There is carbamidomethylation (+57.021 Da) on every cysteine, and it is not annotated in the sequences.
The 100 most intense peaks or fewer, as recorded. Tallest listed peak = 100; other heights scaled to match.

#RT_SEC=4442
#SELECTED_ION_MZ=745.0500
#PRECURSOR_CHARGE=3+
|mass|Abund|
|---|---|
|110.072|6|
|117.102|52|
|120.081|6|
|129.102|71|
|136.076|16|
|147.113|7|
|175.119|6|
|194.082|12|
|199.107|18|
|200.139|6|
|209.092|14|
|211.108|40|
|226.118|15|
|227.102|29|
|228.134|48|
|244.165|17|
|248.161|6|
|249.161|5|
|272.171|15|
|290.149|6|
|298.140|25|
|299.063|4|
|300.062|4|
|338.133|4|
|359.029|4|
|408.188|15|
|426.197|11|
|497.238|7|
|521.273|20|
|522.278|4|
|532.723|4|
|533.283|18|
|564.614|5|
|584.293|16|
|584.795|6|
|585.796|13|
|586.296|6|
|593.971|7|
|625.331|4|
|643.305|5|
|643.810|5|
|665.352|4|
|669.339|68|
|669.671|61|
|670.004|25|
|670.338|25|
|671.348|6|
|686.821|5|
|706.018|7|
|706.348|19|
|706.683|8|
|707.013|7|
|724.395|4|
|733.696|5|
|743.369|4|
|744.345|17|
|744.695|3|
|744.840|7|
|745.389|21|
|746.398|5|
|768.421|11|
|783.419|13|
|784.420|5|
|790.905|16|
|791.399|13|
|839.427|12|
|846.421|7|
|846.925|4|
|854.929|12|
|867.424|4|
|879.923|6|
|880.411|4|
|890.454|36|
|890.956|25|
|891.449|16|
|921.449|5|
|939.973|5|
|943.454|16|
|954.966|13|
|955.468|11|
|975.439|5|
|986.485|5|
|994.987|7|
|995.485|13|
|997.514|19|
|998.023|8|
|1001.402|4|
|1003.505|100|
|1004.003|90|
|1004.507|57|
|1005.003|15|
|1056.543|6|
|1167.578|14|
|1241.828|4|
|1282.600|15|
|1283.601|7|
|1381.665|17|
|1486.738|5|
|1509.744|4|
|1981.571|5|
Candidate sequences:
1) VQPEAQAKVDVFREDLCTK (99%)
Modified residues: only the fixed ones
Elemental formula: C96H157N27O32S
Calculated monoisotopic mass: 2232.1209 Da
Precursor mass error: +3.3 ppm
Cleavages seen: 14 of 18
From protein: Proteasome activator complex subunit 1 (PSME1, Q06323)
Position in protein: 6-24
Neutral mass: 2232.128 Da
Ion assignments: 120.081 is immonium F, 129.102 is y1-H2O, 147.113 is y1, 200.139 is a2, 211.108 is b2-NH3, 228.134 is b2, 248.161 is y2, 298.140 is internal-PEA, 408.188 is y3, 426.197 is internal-QPEA, 521.273 is y4, 522.278 is y4 13C, 584.293 is y9²⁺, 584.795 is y9²⁺ 13C, 625.331 is internal-PEAQAK, 669.339 is y17³⁺, 669.671 is y17³⁺ 13C, 670.004 is y17³⁺ 13C2, 670.338 is y17³⁺ 13C3, 706.348 is b7-H2O, 790.905 is y13²⁺, 846.421 is y14-NH3²⁺, 846.925 is y14-NH3²⁺ 13C, 854.929 is y14²⁺, 890.454 is y15²⁺, 890.956 is y15²⁺ 13C, 921.449 is y7, 954.966 is y16²⁺, 955.468 is y16²⁺ 13C, 994.987 is y17-NH3²⁺, 995.485 is y17-NH3²⁺ 13C, 1003.505 is y17²⁺, 1004.003 is y17²⁺ 13C, 1004.507 is y17²⁺ 13C2, 1005.003 is y17²⁺ 13C3, 1167.578 is y9, 1282.600 is y10, 1283.601 is y10 13C, 1381.665 is y11, 1509.744 is y12

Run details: The material is from Homo sapiens. Experimental condition: material: peripheral blood mononuclear cells; treatment: inflammatory stimulation plus dexamethasone; extract: cytoplasmic proteins. The enzyme used for digestion was trypsin. Method used for fragmentation: HCD.